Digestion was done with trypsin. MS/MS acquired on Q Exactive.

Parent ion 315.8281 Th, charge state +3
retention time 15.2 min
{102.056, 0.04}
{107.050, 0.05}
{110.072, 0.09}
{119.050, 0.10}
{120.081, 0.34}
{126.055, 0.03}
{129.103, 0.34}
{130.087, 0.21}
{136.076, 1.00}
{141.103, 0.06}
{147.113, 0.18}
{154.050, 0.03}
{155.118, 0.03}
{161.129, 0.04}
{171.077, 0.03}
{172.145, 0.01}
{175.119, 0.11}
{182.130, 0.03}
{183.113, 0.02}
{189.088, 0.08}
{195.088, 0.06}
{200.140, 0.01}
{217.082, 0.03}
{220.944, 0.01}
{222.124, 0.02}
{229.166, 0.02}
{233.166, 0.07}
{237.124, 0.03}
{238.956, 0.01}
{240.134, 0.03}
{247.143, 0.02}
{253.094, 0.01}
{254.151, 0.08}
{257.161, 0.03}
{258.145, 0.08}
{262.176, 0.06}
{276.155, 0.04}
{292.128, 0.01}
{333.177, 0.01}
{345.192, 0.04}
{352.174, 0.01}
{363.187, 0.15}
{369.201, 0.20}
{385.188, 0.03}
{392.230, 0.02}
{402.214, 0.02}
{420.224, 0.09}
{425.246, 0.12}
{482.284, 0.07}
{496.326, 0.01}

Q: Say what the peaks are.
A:
  102.06 E immonium
  129.10 y1-H2O
  130.09 y1-NH3
  136.08 Y immonium
  147.11 y1
  172.15 a2
  182.13 b2-H2O
  183.11 b2-NH3
  189.09 internal-SE-CO
  200.14 b2
  217.08 internal-SE
  258.15 y2-H2O
  276.16 y2
  292.13 internal-AYG
  345.19 b3-H2O
  363.19 y3
  392.23 a4
  402.21 b4-H2O
  420.22 b4

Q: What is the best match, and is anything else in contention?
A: KAYGYSEK 99%

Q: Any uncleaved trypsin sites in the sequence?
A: 1 found, after K1.

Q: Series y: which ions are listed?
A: y1, y2 and y3.

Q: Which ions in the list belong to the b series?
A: b2 and b4.

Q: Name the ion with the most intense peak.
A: What appears at m/z 136.076 is Y immonium, namely the immonium ion of tyrosine.